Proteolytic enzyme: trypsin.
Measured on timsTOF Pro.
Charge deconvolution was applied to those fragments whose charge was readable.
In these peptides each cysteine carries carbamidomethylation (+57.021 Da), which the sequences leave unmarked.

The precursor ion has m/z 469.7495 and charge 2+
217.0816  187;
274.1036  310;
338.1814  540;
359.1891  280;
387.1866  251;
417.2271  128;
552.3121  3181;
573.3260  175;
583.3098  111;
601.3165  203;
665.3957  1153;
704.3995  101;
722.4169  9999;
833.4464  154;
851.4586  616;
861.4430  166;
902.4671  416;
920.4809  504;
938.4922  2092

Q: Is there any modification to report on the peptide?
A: Yes, as follows: hydroxyisobutyrylation on K5.

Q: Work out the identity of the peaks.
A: y2 (338.1814), y3 (552.3121), y4 (665.3957), y5 (722.4169), y6 (851.4586), b2 (217.0816), b3 (274.1036), b4 (387.1866), b5 (601.3165), y6-18 (833.4464), y6-18(2+) (417.2271), b5-18 (583.3098), a4 (359.1891), a5 (573.3260), parent (938.4922)

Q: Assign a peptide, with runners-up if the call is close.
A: SEGIK(hib)YR
Probability: 0.90